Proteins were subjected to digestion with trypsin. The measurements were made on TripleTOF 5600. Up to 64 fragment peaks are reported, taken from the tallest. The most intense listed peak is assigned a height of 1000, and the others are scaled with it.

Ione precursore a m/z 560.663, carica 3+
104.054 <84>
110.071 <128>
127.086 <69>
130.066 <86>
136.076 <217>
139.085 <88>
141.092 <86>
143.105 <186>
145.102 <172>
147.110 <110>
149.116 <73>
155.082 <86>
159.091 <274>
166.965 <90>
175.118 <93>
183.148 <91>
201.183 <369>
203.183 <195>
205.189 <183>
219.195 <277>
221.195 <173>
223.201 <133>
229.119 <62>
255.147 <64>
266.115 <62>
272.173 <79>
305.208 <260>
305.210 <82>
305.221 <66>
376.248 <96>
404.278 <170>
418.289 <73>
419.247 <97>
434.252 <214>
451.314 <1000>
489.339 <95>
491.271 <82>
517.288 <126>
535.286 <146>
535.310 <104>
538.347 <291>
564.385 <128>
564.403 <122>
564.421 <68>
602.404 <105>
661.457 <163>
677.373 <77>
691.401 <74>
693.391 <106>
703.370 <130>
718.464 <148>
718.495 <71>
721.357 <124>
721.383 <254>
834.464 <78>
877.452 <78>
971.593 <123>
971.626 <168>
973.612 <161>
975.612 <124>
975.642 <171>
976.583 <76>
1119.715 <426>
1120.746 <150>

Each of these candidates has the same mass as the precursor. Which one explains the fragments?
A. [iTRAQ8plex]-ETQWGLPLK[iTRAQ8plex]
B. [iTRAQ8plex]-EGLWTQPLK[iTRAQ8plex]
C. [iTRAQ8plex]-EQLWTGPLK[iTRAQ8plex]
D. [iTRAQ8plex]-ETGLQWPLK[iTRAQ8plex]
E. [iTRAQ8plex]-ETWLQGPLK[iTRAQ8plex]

Answer E: [iTRAQ8plex]-ETWLQGPLK[iTRAQ8plex]. Match counts for b and y ions: 5 for A, 5 for B, 5 for C, 6 for D and 8 for E.

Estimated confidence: 0.90
Assigned peaks: {"y1": 451.314, "y2": 564.403, "y3": 661.457, "y4": 718.464, "b1": 434.252, "b2": 535.310, "b3": 721.383, "b4": 834.464, "b2-H2O": 517.288, "b3-H2O": 703.370, "a3": 693.391, "Imm-W": 159.091, "cleaved tag": 305.210}